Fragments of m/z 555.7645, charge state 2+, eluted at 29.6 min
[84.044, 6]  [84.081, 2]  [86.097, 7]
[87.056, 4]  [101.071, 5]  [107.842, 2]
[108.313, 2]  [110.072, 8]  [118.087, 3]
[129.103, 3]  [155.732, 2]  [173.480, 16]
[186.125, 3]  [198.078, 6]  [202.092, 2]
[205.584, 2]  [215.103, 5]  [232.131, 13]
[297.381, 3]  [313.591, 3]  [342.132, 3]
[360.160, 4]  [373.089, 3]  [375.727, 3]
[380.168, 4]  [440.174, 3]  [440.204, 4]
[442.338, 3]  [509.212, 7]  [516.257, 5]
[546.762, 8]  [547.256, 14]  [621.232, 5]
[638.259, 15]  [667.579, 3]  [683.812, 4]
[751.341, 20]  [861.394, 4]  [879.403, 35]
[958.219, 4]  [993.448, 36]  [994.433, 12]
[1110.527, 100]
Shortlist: {"NQHEELQNV": "99%"}
Modified residues: none | Calculated mass: 1109.5102 Da | Intensity explained: 76% | Cleavages seen: 6 of 8 | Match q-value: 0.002 | Observed mass: 1109.514 Da | Residues whose order the peaks leave open: N1-H3
Peak identities:
m/z 84.04: E-18 immonium
m/z 86.10: L/I immonium
m/z 87.06: a1
m/z 101.07: Q immonium
m/z 110.07: H immonium
m/z 118.09: y1
m/z 215.10: y2-17
m/z 232.13: y2
m/z 380.17: b3
m/z 440.20: b7^2
m/z 509.21: b4
m/z 546.76: precursor-18^2
m/z 547.26: precursor-17^2
m/z 621.23: b5-17
m/z 638.26: b5
m/z 751.34: b6
m/z 861.39: b7-18
m/z 879.40: b7
m/z 993.45: b8
m/z 1110.53: precursor

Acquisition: The analysed material came from Homo sapiens. Sample details: run type: fraction series; strain: SK-N-MC expressing HLA-A*02:01; material: cells; health: Ewing sarcoma; treatment: untreated; extract: HLA class I peptides (bb7.2 immunoprecipitation); fraction: 1. The peptides went into the measurement without being digested by a protease. Mass spectrometer used: Orbitrap Fusion.